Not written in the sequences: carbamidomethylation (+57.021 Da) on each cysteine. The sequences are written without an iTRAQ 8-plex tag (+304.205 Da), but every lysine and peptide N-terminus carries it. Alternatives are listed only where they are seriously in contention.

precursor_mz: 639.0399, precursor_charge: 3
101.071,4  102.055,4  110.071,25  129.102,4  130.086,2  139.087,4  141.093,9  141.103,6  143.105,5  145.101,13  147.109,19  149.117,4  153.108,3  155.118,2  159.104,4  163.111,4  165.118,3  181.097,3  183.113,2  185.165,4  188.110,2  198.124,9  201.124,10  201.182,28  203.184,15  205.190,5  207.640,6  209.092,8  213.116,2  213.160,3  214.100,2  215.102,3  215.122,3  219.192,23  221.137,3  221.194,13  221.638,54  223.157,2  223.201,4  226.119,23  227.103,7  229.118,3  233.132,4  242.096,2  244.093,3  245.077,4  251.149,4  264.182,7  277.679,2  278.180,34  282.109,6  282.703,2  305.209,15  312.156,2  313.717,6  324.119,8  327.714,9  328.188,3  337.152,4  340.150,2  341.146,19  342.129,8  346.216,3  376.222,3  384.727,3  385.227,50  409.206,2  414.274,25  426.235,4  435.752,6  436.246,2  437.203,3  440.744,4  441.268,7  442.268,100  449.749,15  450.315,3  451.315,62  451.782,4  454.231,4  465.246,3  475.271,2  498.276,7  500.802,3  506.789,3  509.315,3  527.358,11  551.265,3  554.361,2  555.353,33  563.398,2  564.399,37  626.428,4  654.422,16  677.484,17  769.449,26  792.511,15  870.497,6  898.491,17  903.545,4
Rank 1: HLVDEPQN[+0.9840]LIK
Assignment confidence: 99%
Modified residues: deamidation on N8; Chemical formula: C72[13C]14H143N21[15N]2O25; Cleavages seen: 10 of 10; Observed mass: 1914.098 Da; Residues the ladder does not order: none
Labelled peaks:
- imm Q, 101.071
- imm E, 102.055
- imm H, 110.071
- internal LV-28, 185.165
- internal PQ-28, 198.124
- internal N[+0.9840]L-28, 201.124
- internal EP-18, 209.092
- internal LV, 213.160
- internal VD, 215.102
- b1^2, 221.638
- internal PQ, 226.119
- internal EP, 227.103
- internal N[+0.9840]L, 229.118
- internal QN[+0.9840], 244.093
- internal DE, 245.077
- b2^2, 278.180
- y2^2, 282.703
- whole tag, 305.209
- internal DEP-18, 324.119
- b3^2, 327.714
- internal PQN[+0.9840], 341.146
- internal DEP, 342.129
- b4-18^2, 376.222
- b4^2, 385.227
- a1, 414.274
- b5-18^2, 440.744
- b1, 442.268
- b5^2, 449.749
- y1, 451.315
- internal PQN[+0.9840]L, 454.231
- b6^2, 498.276
- y6-17^2, 500.802
- y6^2, 509.315
- a2, 527.358
- b2, 555.353
- y2, 564.399
- a3, 626.428
- b3, 654.422
- y3, 677.484
- b4, 769.449
- y4, 792.511
- a5, 870.497
- b5, 898.491
- y5-17, 903.545

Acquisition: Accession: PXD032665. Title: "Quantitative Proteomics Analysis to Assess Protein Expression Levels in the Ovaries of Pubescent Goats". The specimen is from Capra hircus. Sample details: strain: Anhui white goat; material: ovary; itraq mix: prepubertal and pubertal ovaries. The proteins were cleaved with trypsin. The instrument in this experiment was Q Exactive HF.